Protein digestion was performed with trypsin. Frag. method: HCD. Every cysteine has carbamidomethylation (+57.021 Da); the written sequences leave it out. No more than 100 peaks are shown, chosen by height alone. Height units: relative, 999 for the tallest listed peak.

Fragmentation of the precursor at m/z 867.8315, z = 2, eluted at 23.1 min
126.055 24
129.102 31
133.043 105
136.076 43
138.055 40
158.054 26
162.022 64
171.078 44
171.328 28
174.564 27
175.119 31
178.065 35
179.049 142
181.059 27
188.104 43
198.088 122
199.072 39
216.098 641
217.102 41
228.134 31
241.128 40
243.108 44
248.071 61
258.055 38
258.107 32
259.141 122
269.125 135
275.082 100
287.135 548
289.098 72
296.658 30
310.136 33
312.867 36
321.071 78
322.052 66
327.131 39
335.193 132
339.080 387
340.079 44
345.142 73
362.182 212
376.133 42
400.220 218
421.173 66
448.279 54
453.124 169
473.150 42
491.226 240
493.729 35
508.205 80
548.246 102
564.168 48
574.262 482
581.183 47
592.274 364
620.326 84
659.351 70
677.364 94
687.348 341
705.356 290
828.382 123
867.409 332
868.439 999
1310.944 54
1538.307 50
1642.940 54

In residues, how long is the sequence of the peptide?
14 residues in total.

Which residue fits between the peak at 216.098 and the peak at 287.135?
The residue mass of alanine (A) is 71.037, which matches the gap of 71.037.

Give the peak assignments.
133.043 Imm-C(cam), 136.076 Imm-Y, 179.049 y1, 188.104 a2, 198.088 b2-H2O, 199.072 b2-NH3, 216.098 b2, 217.102 b2 M+1, 259.141 a3, 269.125 b3-H2O, 287.135 b3, 321.071 y2-H2O, 327.131 int(SQE-H2O), 339.080 y2, 345.142 int(SQE), 400.220 b4, 453.124 y3, 508.205 int(YSQE), 581.183 y4

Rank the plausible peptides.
{"NTAIYSQESCQNCC": "very strong, 99%"}